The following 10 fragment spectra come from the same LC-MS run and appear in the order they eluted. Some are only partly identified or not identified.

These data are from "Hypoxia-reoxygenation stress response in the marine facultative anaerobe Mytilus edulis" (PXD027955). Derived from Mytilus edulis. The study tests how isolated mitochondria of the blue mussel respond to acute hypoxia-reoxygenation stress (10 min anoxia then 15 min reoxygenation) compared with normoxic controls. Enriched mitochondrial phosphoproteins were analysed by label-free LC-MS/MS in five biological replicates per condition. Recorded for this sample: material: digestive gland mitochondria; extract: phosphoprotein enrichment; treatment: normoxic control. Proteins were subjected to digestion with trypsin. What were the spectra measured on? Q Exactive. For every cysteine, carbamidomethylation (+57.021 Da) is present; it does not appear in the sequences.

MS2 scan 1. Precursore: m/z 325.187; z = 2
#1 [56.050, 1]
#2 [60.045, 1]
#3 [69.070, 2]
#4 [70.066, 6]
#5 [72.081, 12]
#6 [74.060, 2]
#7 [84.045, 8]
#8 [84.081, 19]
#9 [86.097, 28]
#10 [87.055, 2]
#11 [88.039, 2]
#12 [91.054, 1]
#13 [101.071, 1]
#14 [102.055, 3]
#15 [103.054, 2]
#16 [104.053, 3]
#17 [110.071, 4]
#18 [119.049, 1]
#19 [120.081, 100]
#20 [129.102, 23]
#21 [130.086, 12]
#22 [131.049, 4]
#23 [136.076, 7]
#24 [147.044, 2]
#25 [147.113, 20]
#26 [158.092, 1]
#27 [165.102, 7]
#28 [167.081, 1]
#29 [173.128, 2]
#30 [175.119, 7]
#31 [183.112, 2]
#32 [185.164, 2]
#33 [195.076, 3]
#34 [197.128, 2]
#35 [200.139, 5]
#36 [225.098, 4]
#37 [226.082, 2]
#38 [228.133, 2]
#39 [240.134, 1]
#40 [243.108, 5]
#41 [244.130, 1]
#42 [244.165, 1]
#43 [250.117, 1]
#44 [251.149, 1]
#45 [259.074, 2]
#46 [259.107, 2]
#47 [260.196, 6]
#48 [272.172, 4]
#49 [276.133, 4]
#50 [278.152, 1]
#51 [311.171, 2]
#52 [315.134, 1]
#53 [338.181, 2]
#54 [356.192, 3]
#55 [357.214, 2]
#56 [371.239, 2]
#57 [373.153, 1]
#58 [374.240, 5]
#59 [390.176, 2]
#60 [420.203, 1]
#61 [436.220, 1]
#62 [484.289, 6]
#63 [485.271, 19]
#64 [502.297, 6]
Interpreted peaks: nothing assigned
ID: not identified

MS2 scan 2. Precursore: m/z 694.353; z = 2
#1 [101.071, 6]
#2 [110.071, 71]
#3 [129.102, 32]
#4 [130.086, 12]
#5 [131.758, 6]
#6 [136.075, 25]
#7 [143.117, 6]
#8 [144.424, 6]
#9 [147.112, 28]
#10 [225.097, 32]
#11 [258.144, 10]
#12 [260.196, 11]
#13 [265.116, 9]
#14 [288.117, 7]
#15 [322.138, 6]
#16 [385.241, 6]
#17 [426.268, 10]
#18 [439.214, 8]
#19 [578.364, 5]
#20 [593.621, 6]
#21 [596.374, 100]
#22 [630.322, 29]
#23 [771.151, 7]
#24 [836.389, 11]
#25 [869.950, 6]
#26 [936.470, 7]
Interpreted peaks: nothing assigned
ID: no confident match

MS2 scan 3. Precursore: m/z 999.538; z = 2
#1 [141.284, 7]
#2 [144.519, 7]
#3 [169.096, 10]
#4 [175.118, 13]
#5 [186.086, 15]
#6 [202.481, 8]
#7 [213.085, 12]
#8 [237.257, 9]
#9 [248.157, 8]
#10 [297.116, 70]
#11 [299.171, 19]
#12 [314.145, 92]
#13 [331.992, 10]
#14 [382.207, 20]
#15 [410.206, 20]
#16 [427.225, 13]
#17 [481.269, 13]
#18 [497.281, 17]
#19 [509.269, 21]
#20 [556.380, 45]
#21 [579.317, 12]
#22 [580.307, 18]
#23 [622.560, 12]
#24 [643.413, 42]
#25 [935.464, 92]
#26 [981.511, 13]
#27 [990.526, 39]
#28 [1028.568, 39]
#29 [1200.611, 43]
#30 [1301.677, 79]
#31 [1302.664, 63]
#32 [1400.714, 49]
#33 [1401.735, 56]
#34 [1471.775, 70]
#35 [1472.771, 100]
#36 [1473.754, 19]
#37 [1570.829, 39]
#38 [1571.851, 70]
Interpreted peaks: nothing assigned
ID: no confident match

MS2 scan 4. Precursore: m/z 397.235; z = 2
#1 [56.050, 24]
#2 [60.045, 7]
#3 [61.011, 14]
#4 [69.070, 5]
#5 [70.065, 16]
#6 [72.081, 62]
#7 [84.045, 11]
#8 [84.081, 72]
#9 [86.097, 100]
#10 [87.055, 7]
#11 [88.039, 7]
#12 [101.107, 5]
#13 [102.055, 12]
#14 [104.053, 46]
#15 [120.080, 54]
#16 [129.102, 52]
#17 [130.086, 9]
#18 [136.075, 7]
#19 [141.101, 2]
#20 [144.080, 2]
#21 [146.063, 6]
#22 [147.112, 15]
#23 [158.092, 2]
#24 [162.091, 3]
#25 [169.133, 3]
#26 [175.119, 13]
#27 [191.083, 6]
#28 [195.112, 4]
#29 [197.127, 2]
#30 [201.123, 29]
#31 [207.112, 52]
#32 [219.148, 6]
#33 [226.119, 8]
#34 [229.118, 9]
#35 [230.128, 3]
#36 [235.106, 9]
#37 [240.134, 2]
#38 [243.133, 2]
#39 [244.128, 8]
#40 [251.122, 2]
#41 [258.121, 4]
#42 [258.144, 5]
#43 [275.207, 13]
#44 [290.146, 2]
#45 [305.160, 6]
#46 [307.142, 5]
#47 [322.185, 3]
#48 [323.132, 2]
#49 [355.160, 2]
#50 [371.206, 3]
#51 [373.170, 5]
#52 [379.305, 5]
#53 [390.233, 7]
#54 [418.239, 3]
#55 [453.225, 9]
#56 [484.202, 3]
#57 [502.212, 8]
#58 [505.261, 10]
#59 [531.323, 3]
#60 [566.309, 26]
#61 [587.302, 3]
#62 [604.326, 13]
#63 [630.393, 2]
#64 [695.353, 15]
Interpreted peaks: nothing assigned
ID: no peptide assigned

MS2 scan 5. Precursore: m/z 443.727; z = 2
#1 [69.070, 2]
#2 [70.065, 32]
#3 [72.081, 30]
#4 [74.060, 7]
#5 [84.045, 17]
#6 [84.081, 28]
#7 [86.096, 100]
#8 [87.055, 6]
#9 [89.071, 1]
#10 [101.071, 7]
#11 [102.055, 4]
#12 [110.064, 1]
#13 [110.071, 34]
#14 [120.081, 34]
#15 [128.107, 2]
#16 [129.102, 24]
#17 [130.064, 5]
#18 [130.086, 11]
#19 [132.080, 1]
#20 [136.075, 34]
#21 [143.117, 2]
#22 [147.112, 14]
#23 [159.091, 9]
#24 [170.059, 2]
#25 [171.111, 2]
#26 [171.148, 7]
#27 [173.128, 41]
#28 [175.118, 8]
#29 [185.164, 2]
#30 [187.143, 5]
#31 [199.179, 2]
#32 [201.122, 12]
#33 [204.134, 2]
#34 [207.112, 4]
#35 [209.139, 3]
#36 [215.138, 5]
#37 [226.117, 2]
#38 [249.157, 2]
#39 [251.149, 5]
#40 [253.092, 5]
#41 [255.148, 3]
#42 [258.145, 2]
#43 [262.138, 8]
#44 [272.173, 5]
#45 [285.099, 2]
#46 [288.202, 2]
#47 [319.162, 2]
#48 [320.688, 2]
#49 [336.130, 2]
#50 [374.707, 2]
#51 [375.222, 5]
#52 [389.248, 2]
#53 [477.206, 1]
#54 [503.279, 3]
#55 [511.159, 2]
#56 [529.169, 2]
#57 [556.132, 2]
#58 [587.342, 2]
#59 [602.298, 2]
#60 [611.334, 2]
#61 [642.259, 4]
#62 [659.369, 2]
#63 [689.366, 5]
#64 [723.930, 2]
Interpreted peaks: nothing assigned
ID: no confident match

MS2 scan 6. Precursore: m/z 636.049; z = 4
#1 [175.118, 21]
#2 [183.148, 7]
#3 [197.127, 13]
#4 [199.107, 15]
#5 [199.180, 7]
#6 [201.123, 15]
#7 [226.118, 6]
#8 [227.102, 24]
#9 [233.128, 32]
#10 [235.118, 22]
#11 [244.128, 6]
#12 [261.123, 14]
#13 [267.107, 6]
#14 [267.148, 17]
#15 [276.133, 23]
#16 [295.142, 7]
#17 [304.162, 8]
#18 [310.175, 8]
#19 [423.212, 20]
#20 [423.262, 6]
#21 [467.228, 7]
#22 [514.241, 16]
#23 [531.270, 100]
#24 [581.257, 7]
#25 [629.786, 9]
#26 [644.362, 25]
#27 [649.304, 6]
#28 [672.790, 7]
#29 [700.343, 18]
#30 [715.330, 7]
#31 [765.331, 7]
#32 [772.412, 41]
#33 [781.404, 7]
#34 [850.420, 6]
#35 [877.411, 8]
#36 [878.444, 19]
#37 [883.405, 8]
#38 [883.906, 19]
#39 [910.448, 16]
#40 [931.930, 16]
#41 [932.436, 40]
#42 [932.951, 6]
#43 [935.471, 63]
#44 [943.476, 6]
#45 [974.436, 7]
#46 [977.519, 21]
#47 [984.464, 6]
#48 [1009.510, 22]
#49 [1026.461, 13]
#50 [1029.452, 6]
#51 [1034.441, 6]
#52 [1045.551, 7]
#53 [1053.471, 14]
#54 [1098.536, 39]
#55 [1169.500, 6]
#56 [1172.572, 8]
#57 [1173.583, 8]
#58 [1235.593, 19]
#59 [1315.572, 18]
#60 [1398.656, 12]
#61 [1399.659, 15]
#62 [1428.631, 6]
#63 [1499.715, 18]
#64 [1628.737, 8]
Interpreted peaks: nothing assigned
ID: unidentified

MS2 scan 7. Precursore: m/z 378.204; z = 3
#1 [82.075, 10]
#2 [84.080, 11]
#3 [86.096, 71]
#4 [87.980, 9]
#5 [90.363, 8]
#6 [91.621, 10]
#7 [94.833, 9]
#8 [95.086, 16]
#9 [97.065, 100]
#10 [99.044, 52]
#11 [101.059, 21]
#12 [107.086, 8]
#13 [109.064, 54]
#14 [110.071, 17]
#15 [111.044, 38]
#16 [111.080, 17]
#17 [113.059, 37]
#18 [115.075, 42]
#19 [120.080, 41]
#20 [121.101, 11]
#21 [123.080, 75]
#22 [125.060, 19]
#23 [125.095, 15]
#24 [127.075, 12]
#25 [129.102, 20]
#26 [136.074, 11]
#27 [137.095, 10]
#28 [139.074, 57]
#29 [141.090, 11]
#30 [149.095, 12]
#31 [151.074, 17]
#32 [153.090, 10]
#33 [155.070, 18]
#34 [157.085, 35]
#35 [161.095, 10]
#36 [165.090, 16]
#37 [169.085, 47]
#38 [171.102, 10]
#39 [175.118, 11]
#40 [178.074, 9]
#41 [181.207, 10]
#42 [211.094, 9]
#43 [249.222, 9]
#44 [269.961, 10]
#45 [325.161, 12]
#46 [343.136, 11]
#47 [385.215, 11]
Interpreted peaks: nothing assigned
ID: none found

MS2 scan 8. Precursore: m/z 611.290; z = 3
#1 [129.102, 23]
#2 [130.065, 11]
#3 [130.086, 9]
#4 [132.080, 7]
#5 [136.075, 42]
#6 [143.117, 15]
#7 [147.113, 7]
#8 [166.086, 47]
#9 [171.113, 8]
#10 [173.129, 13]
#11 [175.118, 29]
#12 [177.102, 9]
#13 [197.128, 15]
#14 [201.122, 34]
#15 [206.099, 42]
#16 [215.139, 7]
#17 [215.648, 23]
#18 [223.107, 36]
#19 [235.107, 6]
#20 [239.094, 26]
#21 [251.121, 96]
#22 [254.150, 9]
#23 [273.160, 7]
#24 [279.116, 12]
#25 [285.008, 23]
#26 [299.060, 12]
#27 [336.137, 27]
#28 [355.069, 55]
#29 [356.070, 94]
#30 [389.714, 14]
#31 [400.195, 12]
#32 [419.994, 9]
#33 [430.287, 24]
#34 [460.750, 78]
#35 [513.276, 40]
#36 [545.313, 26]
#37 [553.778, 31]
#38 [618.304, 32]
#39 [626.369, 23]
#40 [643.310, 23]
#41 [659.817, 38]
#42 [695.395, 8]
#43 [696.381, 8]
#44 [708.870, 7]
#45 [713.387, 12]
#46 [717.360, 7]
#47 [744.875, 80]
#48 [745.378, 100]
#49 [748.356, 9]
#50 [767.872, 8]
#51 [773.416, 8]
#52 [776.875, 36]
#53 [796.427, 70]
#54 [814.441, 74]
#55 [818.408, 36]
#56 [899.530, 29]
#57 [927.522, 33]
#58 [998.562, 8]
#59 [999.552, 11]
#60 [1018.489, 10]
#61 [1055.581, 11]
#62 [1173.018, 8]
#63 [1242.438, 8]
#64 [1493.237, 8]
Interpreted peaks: nothing assigned
ID: no peptide assigned

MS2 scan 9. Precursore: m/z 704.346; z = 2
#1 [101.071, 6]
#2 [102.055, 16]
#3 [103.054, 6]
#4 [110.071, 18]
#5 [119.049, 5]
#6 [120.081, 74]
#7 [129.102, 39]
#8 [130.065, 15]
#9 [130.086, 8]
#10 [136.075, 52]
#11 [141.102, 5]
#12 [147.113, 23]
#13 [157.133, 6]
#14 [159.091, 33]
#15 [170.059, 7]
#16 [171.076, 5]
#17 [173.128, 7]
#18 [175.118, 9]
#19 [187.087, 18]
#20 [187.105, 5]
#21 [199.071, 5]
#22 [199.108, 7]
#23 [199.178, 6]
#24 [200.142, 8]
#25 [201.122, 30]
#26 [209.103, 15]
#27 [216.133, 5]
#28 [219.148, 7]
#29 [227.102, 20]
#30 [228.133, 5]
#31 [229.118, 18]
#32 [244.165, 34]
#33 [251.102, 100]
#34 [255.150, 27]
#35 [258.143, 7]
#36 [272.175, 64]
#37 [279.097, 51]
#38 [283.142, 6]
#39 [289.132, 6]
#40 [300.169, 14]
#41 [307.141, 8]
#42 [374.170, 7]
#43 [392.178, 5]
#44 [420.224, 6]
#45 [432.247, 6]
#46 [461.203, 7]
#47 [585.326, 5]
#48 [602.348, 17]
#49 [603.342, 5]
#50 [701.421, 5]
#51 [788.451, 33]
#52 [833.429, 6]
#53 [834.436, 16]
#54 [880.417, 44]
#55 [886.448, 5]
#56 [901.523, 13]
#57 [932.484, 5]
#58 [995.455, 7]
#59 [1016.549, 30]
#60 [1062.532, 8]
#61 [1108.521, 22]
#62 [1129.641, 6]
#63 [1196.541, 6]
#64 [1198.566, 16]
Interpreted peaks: {"102.055": "immonium E", "120.081": "immonium F", "129.102": "y1-H2O", "130.086": "y1-NH3", "147.113": "y1", "159.091": "immonium W", "272.175": "a2", "289.132": "y2-H2O", "300.169": "b2", "307.141": "y2", "374.170": "internal PEF", "392.178": "y6++", "420.224": "y3", "461.203": "internal PEFS", "880.417": "y7", "995.455": "y8", "1108.521": "y9"}
ID: WILDPEFSICK, probability 0.85; alternatively another sequence or form, probability 0.15

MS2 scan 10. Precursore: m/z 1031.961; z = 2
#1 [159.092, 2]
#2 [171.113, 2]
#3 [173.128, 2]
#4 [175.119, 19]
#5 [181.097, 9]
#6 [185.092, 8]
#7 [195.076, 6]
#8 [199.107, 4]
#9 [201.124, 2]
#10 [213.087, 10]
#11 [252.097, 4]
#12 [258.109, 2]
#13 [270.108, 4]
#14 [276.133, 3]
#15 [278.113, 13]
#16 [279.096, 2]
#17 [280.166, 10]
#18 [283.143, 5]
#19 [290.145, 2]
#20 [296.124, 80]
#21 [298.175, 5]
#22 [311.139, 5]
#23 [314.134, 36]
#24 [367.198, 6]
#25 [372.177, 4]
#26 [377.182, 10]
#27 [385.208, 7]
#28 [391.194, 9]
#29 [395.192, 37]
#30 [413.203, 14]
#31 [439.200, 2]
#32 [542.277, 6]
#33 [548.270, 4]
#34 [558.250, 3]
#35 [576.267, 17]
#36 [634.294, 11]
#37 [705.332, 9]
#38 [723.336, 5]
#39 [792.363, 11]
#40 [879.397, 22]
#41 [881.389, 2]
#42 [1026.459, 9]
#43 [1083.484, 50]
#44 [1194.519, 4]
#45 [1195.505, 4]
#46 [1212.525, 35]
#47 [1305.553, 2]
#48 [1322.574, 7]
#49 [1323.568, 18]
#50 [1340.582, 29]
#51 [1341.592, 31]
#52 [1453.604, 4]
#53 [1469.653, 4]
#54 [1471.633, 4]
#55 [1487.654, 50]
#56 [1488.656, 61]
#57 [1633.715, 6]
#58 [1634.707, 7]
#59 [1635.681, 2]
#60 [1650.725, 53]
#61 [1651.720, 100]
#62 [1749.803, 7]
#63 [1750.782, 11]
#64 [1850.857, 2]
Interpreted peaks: nothing assigned
ID: no peptide assigned